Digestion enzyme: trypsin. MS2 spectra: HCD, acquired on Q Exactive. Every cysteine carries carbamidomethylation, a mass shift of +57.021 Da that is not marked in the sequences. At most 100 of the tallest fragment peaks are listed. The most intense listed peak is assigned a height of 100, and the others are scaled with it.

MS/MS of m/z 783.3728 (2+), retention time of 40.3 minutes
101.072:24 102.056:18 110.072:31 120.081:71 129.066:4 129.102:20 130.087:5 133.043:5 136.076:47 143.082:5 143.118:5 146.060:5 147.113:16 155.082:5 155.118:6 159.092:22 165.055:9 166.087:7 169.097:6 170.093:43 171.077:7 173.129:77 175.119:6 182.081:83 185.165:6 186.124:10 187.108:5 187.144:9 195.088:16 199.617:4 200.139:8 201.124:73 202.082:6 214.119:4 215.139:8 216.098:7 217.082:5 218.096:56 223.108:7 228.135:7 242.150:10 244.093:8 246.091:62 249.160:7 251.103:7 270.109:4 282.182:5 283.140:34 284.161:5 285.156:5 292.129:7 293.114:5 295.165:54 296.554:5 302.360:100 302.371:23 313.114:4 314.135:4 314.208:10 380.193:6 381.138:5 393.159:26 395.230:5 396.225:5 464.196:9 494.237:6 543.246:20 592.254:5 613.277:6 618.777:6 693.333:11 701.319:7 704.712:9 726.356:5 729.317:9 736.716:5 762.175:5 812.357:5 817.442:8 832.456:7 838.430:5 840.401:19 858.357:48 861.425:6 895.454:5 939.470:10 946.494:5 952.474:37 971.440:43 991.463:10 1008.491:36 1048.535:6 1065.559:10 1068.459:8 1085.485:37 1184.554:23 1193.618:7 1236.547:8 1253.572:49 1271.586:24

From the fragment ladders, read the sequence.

Since the precursor at m/z 783.3728 has charge 2+, its neutral mass is 1564.731 Da.

The b series is read from the N-terminus and starts from a proton (1.007):
b2 246.091: +245.084 = a gap that may be M + N (this step gives no order)
b3 393.159: +147.068 = F
b4 464.196: +71.037 = A
b5 592.254: +128.058 = Q
b6 729.317: +137.063 = H
b7 858.357: +129.040 = E
b8 971.440: +113.083 = L/I
b9 1085.485: +114.045 = N
b10 1184.554: +99.069 = V
b11 1271.586: +87.032 = S
From the last b ion to the whole peptide (MH+ - H2O): 276.14 = a gap that may be L/I + Y (this step gives no order)

These steps get as far as [245.084]FAQHELNVS[276.14], leaving the gaps open. I and L are not distinguished.

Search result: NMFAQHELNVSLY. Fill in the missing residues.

NM accounts for the 245.084 gap (calc. 245.083).
LY accounts for the 276.14 gap (calc. 276.147).
Calculated mass 1564.734 Da; observed 1564.731 Da.

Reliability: secure, 99%
Marked peaks: imm Q 101.072, imm E 102.056, imm H 110.072, imm F 120.081, imm Y 136.076, int. VS-H2O 169.097, int. SL-CO 173.129, y1 182.081, int. NV-CO 186.124, int. VS 187.108, int. LN-CO 200.139, int. SL 201.124, int. NV 214.119, a2 218.096, int. LN 228.135, b2 246.091, y2 295.165, int. HEL 380.193, b3 393.159, b4 464.196, int. HELN 494.237, b9²⁺ 543.246, b5 592.254, a6 701.319, y12²⁺ 726.356, b6 729.317, b7 858.357, b8 971.440, b9-NH3 1068.459, b9 1085.485, b10 1184.554, b11-H2O 1253.572, b11 1271.586